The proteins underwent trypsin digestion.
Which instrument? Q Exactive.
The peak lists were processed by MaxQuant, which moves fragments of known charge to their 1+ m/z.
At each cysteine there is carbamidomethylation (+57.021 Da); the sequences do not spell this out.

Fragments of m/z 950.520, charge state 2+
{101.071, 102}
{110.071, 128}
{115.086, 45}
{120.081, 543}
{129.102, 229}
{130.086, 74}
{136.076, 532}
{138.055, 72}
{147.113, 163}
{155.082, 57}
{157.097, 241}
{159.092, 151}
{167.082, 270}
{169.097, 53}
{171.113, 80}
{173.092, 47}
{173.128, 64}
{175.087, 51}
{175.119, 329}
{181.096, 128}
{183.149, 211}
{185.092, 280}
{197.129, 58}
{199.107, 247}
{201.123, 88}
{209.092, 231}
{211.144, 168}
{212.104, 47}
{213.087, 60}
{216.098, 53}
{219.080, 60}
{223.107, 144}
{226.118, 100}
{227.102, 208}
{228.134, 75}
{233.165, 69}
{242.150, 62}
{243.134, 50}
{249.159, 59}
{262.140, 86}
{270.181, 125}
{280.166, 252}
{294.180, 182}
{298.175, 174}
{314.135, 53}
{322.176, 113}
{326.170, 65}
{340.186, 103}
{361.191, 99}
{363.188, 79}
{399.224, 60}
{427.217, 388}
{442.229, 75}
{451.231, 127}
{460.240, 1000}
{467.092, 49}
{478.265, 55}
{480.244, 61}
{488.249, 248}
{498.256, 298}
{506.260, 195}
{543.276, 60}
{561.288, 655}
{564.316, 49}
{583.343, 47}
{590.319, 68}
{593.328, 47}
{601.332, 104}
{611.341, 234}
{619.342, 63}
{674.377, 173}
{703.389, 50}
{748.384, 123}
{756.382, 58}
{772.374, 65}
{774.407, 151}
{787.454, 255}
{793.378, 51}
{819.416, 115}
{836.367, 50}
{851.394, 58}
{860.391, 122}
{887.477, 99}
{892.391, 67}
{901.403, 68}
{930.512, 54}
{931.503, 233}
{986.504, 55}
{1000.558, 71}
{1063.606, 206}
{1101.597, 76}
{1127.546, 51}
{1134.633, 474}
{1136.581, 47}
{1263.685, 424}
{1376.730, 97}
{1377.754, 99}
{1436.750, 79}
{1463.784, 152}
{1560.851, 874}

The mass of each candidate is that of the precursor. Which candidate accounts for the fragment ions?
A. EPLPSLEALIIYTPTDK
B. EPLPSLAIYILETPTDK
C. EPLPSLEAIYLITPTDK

Best fit: C

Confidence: 99%
Peak identities:
* 460.240 = y4
* 1560.851 = y14
* 561.288 = y5
* 136.076 = Y immonium
* 1134.633 = y10
* 1263.685 = y11
* 427.217 = int. PSLE
* 498.256 = int. PSLEA
* 185.092 = int. PS
* 167.082 = int. PS-H2O
* 787.454 = y7
* 280.166 = int. LPS-H2O
* 199.107 = a2
* 157.097 = int. PS-CO
* 611.341 = int. PSLEAI
* 209.092 = b2-H2O
* 129.102 = y1-H2O
* 183.149 = int. PL-CO
* 227.102 = b2
* 1063.606 = y9
* 506.260 = b5-H2O
* 298.175 = int. LPS
* 674.377 = y6
* 211.144 = int. PL
* 147.113 = y1
* 1463.784 = y13
* 748.384 = b7-H2O
* 819.416 = b8-H2O
* 322.176 = b3-H2O
* 340.186 = b3
* 201.123 = int. SL
* 262.140 = y2
* 363.188 = y3
* 442.229 = y4-H2O
* 130.086 = y1-NH3
* 173.128 = int. SL-CO
* 619.342 = b6-H2O
* 543.276 = y5-H2O
* 314.135 = int. PTD
* 243.134 = int. LE